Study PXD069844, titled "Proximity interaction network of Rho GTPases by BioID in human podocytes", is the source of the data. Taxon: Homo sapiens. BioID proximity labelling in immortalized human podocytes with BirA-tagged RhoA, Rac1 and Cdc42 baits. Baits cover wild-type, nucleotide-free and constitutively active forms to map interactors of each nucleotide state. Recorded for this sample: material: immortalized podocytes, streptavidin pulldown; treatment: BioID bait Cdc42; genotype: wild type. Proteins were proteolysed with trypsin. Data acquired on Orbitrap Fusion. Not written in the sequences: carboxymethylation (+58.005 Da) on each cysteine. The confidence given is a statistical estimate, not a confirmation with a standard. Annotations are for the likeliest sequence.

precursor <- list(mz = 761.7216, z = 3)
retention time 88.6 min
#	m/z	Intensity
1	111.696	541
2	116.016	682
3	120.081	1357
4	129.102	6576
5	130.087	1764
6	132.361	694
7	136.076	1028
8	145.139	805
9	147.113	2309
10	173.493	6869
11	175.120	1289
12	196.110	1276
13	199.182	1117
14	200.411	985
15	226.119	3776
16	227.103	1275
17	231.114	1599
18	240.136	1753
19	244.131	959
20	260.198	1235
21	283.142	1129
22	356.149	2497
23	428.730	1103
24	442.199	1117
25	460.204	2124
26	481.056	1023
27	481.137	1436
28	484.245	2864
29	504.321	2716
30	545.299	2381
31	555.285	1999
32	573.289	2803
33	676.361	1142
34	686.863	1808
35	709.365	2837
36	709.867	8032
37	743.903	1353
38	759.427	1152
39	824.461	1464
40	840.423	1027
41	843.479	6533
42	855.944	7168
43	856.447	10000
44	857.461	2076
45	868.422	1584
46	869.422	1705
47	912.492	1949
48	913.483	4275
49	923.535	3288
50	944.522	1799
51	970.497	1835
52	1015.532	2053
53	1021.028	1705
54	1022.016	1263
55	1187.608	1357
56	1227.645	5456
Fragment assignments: y1 147.113, y2 260.198, y4 504.321, y7 843.479, y8 944.522, y11 1227.645, y15²⁺ 855.944, y16²⁺ 912.492, b2 244.131, b4 460.204, b5 573.289, y1-H2O 129.102, y1-NH3 130.087, b2-H2O 226.119, b2-NH3 227.103, b4-H2O 442.199, b5-H2O 555.285, a5 545.299, int(PEE) 356.149, int(PEEK) 484.245, F immonium 120.081, y15²⁺+i 856.447
Interpretation: [Formyl]-SKTDLPEEKPDATPQNPFLK 40%